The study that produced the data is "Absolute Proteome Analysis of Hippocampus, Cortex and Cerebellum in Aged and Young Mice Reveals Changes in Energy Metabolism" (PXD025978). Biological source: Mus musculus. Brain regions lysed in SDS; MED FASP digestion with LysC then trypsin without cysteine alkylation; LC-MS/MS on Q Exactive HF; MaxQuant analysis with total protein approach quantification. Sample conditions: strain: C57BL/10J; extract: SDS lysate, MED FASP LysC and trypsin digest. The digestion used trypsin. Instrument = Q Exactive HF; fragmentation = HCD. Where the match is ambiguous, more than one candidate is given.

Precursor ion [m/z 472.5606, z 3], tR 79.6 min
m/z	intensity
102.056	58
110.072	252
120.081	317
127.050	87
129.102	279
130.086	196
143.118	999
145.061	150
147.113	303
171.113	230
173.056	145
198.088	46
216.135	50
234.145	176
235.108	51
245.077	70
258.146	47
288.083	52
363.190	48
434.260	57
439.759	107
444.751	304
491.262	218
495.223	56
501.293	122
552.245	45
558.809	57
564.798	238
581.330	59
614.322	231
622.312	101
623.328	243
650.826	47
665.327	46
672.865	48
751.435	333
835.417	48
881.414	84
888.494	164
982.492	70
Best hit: DGDFCIRVFSEK 75%; DGDFCLRVFSEK 20%
Mass alone cannot separate the I and L versions.
Neutral mass: 1414.660 Da
Labelled peaks, assuming the first: 102.056 [imm E] | 120.081 [imm F] | 129.102 [y1-H2O] | 130.086 [y1-NH3] | 145.061 [a2] | 147.113 [y1] | 173.056 [b2] | 258.146 [y2-H2O] | 288.083 [b3] | 363.190 [y3] | 439.759 [y7++] | 491.262 [y8++] | 564.798 [y9++] | 622.312 [y10++] | 650.826 [y11++]
Probably co-isolated: AVEDIHGLFSLSK [z=3] - 171.113 [b2] | 234.145 [y2] | 434.260 [y4] | 581.330 [y5] | 665.327 [b6] | 751.435 [y7] | 888.494 [y8]